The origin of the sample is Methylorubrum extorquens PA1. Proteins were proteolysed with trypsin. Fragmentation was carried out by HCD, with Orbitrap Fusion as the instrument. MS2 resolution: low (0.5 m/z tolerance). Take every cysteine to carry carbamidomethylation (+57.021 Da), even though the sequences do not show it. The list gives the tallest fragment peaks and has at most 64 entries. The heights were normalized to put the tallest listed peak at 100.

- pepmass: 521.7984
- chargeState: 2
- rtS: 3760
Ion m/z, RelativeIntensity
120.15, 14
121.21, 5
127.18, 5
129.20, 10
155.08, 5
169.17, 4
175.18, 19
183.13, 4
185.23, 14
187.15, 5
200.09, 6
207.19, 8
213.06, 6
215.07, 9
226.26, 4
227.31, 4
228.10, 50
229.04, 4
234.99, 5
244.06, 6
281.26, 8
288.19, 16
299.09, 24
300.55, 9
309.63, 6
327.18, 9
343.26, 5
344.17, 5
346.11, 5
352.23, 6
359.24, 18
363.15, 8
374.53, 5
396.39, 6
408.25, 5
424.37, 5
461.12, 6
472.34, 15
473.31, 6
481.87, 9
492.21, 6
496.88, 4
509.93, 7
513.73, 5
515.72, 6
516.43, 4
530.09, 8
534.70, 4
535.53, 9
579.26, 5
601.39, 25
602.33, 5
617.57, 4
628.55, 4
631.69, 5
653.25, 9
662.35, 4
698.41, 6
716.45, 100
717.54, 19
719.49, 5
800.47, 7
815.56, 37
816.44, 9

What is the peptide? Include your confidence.
GGLVDEIALR
Conf.: firm, 99%

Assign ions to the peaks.
175.18	y1 +R
288.19	y2 +L
359.24	y3 +A
472.34	y4 +I
601.39	y5 +E
716.45	y6 +D
815.56	y7 +V
408.25	y7(2+)
228.10	b3 +GGL
327.18	b4 +V
698.41	y6-H2O
200.09	a3
473.31	y4 iso1
602.33	y5 iso1
717.54	y6 iso1
816.44	y7 iso1

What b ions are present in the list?
b3 and b4.

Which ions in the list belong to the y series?
y1, y2, y3, y4, y5, y6 and y7.

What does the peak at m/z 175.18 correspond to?
The peak at m/z 175.18 is y1: the last residue (R), charge 1+.

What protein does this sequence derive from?
D-3-phosphoglycerate dehydrogenase (TK0001_5675, A0A2N9AY29), residues 244 to 253; it is shared, with other genes numbering 1.